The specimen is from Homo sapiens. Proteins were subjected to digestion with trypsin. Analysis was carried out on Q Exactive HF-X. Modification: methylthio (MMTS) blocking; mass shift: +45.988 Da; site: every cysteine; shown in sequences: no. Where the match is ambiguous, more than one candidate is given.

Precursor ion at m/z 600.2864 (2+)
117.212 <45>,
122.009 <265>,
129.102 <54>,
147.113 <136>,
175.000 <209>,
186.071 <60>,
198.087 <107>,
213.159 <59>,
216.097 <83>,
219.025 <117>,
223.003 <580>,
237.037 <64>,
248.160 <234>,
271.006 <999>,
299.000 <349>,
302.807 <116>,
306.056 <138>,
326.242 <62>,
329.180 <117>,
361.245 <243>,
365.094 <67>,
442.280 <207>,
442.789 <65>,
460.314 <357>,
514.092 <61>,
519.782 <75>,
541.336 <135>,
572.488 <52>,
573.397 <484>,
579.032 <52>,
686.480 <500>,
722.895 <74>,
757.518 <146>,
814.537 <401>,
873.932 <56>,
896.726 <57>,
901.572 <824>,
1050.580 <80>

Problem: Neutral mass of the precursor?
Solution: 1198.558 Da, which is the difference m/z − 1.00728 multiplied by 2.

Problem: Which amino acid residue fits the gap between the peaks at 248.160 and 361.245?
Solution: The match is leucine or isoleucine (L/I): gap 113.085, residue mass 113.084.

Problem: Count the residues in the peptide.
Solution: 11 residues in total.

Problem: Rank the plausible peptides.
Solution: CCSGAIIVLTK [0.99]

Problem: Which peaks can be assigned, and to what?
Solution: a2 (271.006); y9 (901.572); y6 (686.480); y5 (573.397); y8 (814.537); y4 (460.314); b2 (299.000); a1 (122.009); y3 (361.245); y2 (248.160); y9-H2O++ (442.280); y7 (757.518); y1 (147.113); internal SGAI (329.180); internal CS-H2O (219.025); internal SGA-H2O (198.087); internal SGA (216.097); internal CSGA (365.094); internal CS (237.037); internal IIV (326.242); b5 (514.092); internal IV (213.159); y1-H2O (129.102)

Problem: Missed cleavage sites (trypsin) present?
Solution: None were missed.

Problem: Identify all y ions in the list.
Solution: y1, y2, y3, y4, y5, y6, y7, y8 and y9.

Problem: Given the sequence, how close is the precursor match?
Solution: The calculated value is m/z 600.2864, and the resulting error is 0.0 ppm.